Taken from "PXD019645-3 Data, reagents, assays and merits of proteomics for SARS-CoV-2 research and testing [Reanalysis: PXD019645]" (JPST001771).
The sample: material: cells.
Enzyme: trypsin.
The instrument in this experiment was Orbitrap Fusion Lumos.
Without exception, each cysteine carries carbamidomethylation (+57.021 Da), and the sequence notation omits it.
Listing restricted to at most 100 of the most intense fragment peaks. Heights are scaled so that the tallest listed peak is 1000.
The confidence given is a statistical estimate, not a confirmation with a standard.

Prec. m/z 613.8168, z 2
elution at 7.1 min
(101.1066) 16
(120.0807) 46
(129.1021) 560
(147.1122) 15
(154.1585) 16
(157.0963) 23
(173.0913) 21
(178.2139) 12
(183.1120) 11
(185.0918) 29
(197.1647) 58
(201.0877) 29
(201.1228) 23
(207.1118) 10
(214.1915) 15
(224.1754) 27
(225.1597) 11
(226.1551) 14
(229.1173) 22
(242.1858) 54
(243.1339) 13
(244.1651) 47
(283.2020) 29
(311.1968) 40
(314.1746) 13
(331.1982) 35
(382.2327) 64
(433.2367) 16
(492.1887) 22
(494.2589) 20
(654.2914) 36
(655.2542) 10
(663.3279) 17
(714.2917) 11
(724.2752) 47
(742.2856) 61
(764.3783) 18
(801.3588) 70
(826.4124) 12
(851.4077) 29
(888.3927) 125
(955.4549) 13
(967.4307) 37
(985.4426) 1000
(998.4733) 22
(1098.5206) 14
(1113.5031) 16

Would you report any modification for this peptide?
No modifications to list.

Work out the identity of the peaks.
147.1122  y_1 +K
244.1651  y_2 +P
331.1982  y_3 +S
494.2589  y_4 +Y
654.2914  y_5 +C
801.3588  y_6 +F
888.3927  y_7 +S
985.4426  y_8 +P
1098.5206  y_9 +I
242.1858  b_2 +KI
129.1021  y_1-18
226.1551  y_2-18
314.1746  y_3-17
967.4307  y_8-18
224.1754  b_2-18
225.1597  b_2-17
101.1066  a_1
214.1915  a_2
157.0963  internal PS-28
185.0918  internal PS
492.1887  internal PSFC
655.2542  internal PSFCY
742.2856  internal PSFCYS
120.0807  F immonium

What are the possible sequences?
KIPSFCYSPK - 0.99

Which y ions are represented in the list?
y1, y2, y3, y4, y5, y6, y7, y8 and y9.